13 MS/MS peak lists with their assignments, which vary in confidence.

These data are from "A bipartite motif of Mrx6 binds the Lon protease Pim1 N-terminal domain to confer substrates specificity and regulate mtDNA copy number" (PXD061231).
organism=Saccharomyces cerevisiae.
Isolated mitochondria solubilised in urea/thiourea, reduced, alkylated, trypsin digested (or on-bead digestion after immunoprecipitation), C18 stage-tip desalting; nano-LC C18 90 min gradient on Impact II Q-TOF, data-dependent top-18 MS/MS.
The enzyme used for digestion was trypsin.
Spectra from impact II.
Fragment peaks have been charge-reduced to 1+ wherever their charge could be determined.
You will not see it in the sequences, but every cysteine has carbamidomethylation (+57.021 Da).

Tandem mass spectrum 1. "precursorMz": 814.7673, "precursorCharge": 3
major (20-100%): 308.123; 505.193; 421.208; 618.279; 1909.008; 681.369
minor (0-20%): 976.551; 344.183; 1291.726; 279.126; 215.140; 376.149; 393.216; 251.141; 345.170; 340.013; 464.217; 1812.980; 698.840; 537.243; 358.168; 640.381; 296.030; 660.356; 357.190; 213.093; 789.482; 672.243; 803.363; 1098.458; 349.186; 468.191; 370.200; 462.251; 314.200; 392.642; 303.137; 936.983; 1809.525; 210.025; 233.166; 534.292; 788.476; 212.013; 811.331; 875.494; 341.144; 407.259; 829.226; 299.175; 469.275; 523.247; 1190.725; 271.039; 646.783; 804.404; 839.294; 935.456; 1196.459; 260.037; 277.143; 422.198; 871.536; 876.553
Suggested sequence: SGYLIPDYELTTLSTPLQFKR
Confidence: probable, 90%
Elemental formula: C113H176N26O34
Precursor mass error: -1.7 ppm
Taxon: Saccharomyces cerevisiae
Measured neutral mass: 2441.280 Da
Marked peaks: 308.123 b(3), 344.183 int(ELT), 376.149 int(PDY), 421.208 b(4), 505.193 int(PDYE), 534.292 b(5), 618.279 int(PDYEL), 788.476 y(6), 976.551 y(8), 1291.726 y(11), 1909.008 y(16)

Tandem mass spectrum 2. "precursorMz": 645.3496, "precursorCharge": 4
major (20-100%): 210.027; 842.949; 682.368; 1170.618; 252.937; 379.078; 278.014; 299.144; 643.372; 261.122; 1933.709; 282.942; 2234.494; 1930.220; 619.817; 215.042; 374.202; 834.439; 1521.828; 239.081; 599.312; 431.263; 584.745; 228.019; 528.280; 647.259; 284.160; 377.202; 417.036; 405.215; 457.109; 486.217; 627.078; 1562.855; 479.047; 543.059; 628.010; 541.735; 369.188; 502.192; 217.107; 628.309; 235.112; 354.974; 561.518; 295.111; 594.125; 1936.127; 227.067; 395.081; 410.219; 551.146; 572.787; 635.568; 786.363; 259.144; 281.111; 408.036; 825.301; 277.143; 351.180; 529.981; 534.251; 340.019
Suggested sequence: QIEDLVPVYAVLDYTNSEIIKR
Confidence: possible, 60%
Measured neutral mass: 2577.369 Da
Marked peaks: 486.217 b(4), 599.312 b(5), 619.817 y(10)²⁺, 834.439 y(14)-NH3²⁺, 842.949 y(14)²⁺, 1521.828 y(13)

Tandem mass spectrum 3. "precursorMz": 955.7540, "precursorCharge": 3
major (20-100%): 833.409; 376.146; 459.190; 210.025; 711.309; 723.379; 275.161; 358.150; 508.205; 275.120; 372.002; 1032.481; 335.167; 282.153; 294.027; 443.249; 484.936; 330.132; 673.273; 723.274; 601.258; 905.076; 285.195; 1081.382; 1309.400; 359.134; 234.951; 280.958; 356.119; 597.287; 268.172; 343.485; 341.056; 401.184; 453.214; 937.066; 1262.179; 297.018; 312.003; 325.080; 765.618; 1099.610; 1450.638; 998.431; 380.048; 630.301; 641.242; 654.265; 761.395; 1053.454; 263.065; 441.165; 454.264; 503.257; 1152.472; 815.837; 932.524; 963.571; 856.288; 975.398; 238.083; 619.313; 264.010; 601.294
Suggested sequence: M[Oxidation]DLTSFLNDDTFGSSWAEEDVDLNK
Confidence: possible, 60%
Measured neutral mass: 2864.240 Da
Marked peaks: 263.065 b(2), 358.150 b(3)-H2O, 459.190 b(4)-H2O, 711.309 b(6), 1032.481 y(9), 1053.454 b(9)

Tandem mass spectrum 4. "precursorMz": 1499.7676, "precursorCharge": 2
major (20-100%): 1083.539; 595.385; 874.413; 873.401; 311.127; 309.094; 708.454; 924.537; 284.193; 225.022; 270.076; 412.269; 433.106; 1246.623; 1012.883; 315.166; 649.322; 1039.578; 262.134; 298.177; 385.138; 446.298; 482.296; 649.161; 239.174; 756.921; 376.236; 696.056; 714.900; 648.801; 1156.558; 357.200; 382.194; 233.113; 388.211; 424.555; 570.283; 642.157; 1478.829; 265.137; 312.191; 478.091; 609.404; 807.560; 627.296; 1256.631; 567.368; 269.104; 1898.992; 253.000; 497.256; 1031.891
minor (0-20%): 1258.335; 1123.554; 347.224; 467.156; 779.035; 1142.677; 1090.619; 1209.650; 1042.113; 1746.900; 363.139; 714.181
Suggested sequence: VPTIAIIDTDSEPSLVTYPIPGNDDSLR
Confidence: probable, 90%
Elemental formula: C132H212N32O47
Precursor mass error: +0.8 ppm
Taxon: Saccharomyces cerevisiae
Measured neutral mass: 2997.521 Da
Marked peaks: 298.177 b(3), 312.191 int(PTI), 482.296 b(5), 595.385 b(6), 708.454 b(7), 873.401 y(8), 924.537 b(9), 1039.578 b(10), 1083.539 y(10), 1246.623 y(11)

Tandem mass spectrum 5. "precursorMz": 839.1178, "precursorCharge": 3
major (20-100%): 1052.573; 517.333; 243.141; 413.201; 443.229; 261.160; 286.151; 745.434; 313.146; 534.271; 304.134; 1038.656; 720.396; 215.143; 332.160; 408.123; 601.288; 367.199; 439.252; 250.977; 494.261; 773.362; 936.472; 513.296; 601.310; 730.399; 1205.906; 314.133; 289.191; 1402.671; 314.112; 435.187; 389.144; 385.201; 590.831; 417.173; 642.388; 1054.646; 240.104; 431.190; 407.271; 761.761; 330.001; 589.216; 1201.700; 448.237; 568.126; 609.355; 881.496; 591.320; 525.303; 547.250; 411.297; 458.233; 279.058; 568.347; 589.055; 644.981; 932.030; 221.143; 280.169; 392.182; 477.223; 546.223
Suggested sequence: DTPVIEVADNFIFPEKNIVNLK
Confidence: possible, 60%
Measured neutral mass: 2514.332 Da
Marked peaks: 314.133 b(3), 413.201 b(4), 881.496 y(15)²⁺, 1054.646 y(9), 1201.700 y(10)

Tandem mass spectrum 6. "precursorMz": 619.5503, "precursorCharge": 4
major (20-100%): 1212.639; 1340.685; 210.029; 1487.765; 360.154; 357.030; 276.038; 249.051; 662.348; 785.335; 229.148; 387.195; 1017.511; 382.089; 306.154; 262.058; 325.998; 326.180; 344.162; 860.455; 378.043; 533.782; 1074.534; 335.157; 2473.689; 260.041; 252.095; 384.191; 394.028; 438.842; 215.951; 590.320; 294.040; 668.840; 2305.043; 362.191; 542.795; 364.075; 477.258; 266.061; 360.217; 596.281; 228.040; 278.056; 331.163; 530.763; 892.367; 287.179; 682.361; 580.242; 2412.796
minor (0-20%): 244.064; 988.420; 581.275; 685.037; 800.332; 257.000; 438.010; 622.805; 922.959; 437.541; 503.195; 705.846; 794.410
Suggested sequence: VGDPFDEEVFQGAQTSDKQLHK
Confidence: possible, 60%
Measured neutral mass: 2474.172 Da
Marked peaks: 331.163 int(SDK), 360.154 int(DPF), 362.191 y(9)³⁺, 533.782 y(9)-H2O²⁺, 542.795 y(9)²⁺, 662.348 y(12)-NH3²⁺, 922.959 y(16)²⁺, 988.420 b(9), 1212.639 y(11), 1340.685 y(12), 1487.765 y(13)

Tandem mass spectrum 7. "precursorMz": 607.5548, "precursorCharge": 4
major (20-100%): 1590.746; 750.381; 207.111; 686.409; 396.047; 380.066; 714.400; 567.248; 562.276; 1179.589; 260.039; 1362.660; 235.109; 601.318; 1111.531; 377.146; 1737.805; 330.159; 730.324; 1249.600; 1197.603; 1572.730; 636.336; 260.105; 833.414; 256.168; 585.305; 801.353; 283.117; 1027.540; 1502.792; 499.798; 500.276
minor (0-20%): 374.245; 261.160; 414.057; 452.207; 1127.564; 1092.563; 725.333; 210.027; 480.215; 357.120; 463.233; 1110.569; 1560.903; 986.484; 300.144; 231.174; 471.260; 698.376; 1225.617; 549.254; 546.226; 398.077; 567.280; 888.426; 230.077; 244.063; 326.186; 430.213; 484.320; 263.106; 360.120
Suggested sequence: IEKETLPESTSLDSFNDFLNK
Confidence: probable, 90%
Elemental formula: C107H167N25O39
Precursor mass error: +2.0 ppm
Taxon: Saccharomyces cerevisiae
Measured neutral mass: 2426.190 Da
Marked peaks: 261.160 y(2), 374.245 y(3), 500.276 b(4), 601.318 b(5), 636.336 y(5), 686.409 a(6), 714.400 b(6), 750.381 y(6), 1027.540 b(9), 1110.569 b(10)-H2O, 1111.531 b(10)-NH3, 1197.603 b(11)-H2O

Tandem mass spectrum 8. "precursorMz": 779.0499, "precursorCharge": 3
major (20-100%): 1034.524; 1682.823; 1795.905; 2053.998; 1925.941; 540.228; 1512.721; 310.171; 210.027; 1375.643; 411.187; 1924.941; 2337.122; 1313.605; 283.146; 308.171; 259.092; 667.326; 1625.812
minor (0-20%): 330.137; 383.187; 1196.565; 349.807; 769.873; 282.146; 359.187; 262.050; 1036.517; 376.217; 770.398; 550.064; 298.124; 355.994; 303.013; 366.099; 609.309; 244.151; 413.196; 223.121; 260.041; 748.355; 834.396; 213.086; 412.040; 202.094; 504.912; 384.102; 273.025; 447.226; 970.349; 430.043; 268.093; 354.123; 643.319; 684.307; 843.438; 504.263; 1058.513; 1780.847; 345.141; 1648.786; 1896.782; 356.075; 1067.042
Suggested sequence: [Gln->pyro-Glu]-QVAEELGIHSHELELYGHYK
Confidence: confident, 99%
Elemental formula: C106H155N27O33
Precursor mass error: -0.1 ppm
Taxon: Saccharomyces cerevisiae
Measured neutral mass: 2334.128 Da
Marked peaks: 259.092 int(EE), 282.146 b(3), 308.171 int(GIH), 310.171 y(2), 411.187 b(4), 504.263 y(4), 540.228 b(5), 667.326 y(5), 748.355 y(12)-NH3²⁺, 769.873 b(14)-NH3²⁺, 1313.605 b(12), 1375.643 y(11), 1512.721 y(12), 1625.812 y(13), 1682.823 y(14), 1795.905 y(15), 1924.941 y(16), 1925.941 y(16)+i, 2053.998 y(17)

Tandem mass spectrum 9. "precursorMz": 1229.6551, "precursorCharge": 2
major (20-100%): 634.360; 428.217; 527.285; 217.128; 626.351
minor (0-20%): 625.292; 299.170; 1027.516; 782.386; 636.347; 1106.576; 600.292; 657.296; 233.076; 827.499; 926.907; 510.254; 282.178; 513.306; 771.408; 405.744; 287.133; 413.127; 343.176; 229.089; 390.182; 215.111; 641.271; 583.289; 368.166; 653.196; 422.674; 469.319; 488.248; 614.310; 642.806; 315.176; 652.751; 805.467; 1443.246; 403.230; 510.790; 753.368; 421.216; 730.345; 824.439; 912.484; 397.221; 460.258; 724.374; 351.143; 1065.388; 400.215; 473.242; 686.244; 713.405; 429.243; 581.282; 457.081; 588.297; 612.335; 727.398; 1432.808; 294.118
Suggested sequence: NIAEVVSQADIVIAACGIPQYVK
Confidence: probable, 90%
Elemental formula: C109H180N28O34S
Precursor mass error: +0.8 ppm
Taxon: Saccharomyces cerevisiae
Measured neutral mass: 2457.296 Da
Marked peaks: 299.170 b(3), 428.217 b(4), 510.254 b(5)-NH3, 527.285 b(5), 626.351 b(6), 634.360 y(5), 912.484 b(9), 1027.516 b(10), 1106.576 y(10)

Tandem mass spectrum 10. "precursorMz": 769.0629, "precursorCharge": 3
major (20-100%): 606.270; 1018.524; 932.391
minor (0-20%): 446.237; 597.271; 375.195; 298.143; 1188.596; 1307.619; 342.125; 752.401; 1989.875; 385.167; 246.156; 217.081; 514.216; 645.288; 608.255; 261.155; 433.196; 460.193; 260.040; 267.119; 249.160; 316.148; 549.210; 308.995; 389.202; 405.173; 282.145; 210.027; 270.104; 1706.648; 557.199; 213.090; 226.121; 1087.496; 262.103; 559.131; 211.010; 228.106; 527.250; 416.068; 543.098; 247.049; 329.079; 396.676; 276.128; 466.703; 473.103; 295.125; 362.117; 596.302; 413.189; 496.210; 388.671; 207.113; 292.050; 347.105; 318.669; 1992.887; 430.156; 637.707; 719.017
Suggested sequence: FSSTIPKPSDQVPDVDAFLNK
Confidence: possible, 60%
Measured neutral mass: 2304.167 Da
Marked peaks: 207.113 a(2), 261.155 y(2), 405.173 b(4)-H2O, 1018.524 y(9), 1188.596 b(11)

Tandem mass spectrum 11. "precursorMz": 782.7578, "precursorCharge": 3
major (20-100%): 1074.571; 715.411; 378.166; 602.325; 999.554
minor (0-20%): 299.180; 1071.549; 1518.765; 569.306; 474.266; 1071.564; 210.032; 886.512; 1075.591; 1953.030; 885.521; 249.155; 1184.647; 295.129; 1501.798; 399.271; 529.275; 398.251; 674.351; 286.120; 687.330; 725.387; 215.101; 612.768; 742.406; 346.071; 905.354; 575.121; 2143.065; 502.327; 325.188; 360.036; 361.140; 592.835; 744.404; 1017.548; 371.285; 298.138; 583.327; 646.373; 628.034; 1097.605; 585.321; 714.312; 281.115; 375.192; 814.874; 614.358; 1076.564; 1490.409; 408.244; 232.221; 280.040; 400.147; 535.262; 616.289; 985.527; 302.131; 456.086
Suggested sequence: VKGIVCSVGGGGLYNGIIQGLER
Confidence: probable, 90%
Elemental formula: C102H172N30O31S
Precursor mass error: -0.4 ppm
Taxon: Saccharomyces cerevisiae
Measured neutral mass: 2345.252 Da
Marked peaks: 474.266 y(4), 592.835 b(13)²⁺, 602.325 y(5), 674.351 b(14)²⁺, 715.411 y(6), 744.404 b(7), 885.521 y(8), 999.554 y(9), 1071.564 b(12), 1184.647 b(13), 1518.765 b(16)

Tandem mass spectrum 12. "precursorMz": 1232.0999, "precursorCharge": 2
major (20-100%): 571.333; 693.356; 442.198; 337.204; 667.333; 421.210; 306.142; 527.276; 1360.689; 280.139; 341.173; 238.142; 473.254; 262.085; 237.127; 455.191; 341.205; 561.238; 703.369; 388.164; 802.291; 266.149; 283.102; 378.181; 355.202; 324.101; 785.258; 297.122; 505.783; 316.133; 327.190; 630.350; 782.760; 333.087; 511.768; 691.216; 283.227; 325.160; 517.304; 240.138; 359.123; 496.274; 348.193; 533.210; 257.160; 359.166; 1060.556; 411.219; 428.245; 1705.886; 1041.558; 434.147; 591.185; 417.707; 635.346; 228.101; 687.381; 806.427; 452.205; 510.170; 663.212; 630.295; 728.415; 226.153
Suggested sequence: WYCYEPLAQQEPVIDPGTVVV
Confidence: possible, 60%
Measured neutral mass: 2462.185 Da
Marked peaks: 510.170 b(3), 802.291 b(5)

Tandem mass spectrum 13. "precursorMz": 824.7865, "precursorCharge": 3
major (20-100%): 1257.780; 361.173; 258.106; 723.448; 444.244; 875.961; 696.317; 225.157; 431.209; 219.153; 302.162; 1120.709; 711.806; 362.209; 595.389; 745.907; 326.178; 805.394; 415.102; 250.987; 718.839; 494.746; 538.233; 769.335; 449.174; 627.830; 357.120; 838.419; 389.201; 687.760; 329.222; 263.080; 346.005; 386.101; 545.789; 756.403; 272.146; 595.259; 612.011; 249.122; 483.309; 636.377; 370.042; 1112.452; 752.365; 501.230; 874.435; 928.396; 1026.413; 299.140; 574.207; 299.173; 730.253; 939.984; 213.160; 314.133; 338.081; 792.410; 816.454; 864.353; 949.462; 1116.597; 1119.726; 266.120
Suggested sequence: KISDINDDDSIHGLLIQLPLPR
Confidence: possible, 60%
Measured neutral mass: 2471.338 Da
Marked peaks: 225.157 b(2)-NH3, 444.244 b(4), 595.389 y(5), 723.448 y(6), 1119.726 y(10)